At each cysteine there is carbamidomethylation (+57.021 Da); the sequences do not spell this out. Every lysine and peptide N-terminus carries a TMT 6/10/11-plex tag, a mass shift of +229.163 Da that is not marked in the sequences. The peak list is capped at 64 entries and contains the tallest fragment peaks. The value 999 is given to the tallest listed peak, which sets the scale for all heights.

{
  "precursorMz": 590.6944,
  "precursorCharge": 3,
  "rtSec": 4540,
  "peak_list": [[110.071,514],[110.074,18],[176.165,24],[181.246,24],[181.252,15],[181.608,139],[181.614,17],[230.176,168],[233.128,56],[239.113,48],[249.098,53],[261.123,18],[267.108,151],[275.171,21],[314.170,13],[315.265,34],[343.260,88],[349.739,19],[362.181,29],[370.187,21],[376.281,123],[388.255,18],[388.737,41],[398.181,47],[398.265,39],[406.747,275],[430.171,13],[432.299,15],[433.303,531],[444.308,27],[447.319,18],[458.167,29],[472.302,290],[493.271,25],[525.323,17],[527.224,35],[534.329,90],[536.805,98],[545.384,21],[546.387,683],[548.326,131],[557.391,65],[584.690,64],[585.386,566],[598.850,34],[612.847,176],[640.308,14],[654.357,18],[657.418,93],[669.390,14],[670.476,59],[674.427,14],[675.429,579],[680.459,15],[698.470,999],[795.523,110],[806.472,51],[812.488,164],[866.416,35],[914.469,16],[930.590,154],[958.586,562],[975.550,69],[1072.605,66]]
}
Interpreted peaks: 110.07 [H immonium] | 233.13 [internal PY-28] | 239.11 [internal HE-28] | 249.10 [internal HE-18] | 261.12 [internal PY] | 267.11 [internal HE] | 315.27 [a1] | 343.26 [b1] | 376.28 [y1] | 406.75 [y5(2+)] | 433.30 [y2] | 444.31 [a2] | 472.30 [b2] | 536.81 [y7(2+)] | 546.39 [y3] | 548.33 [b7(2+)] | 557.39 [a3] | 584.69 [prec-18(3+)] | 585.39 [b3] | 612.85 [b8(2+)] | 640.31 [internal PYHEL] | 657.42 [y4-18] | 669.39 [b9(2+)] | 670.48 [a4] | 675.43 [y4] | 680.46 [b4-18] | 698.47 [b4] | 795.52 [b5] | 812.49 [y5] | 930.59 [a6] | 958.59 [b6] | 975.55 [y6] | 1072.61 [y7]
Interpretation: IELLPYHELGK (confidence 99%)
Molecular formula: C78[13C]8H138N16[15N]2O21
Precursor error: +6.8 ppm
Bond coverage: 10 of 10
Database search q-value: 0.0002
Protein: Pyruvate formate-lyase 1-activating enzyme (pflA, P0A9N6)
Position in protein: 197-207
Protein's organism: Escherichia coli
Precursor neutral mass: 1769.061 Da
Order not shown by the fragments: none

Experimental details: Material from Escherichia coli was analysed. Sample details: strain: DH5-alpha; material: cell lysate digest; medium: LB broth. Digestion was done with trypsin. Fragmentation by HCD; spectra measured on Orbitrap Fusion.